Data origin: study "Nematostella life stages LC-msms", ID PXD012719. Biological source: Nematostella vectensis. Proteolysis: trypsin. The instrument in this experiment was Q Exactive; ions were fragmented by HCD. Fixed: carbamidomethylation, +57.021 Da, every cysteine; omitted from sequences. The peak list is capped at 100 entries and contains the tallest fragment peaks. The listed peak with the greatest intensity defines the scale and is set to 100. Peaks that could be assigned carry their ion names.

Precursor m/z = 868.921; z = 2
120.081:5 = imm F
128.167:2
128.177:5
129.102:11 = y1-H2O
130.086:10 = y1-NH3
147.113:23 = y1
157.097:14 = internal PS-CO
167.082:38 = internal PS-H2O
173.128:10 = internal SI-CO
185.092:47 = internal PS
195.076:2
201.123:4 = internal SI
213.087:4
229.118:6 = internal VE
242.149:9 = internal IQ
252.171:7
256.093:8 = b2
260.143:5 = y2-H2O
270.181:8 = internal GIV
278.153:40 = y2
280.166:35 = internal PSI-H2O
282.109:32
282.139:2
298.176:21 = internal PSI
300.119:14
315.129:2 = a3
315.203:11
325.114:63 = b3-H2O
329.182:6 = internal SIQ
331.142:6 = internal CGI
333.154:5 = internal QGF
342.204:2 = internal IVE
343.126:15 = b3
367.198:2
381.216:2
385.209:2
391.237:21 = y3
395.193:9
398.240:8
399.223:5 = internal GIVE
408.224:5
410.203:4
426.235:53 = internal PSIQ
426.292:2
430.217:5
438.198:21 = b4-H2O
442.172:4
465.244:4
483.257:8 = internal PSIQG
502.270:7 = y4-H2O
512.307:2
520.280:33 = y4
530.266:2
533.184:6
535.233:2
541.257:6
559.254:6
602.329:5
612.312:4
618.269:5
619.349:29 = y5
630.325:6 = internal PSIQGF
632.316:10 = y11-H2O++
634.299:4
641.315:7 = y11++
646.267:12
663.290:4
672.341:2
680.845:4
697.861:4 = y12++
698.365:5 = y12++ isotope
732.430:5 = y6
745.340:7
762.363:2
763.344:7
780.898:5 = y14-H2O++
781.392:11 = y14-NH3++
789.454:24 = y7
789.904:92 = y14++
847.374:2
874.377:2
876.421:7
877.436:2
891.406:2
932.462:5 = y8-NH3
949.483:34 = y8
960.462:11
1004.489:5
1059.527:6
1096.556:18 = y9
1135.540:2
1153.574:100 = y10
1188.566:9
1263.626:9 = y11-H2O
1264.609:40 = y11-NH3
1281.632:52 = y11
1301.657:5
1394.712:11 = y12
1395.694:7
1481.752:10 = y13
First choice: [+43.0058]-DPSIQGFCGIVEIMK (probable)
Elemental formula: C75H121N19O24S2
Monoisotopic mass: 1735.8273 Da
Share of listed intensity explained: 79%
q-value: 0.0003
From protein: Vitellogenin (NEMVEDRAFT_v1g205229, A7S177)
Species: Nematostella vectensis
Precursor neutral mass: 1735.827 Da
Order not fixed by the main ion series: none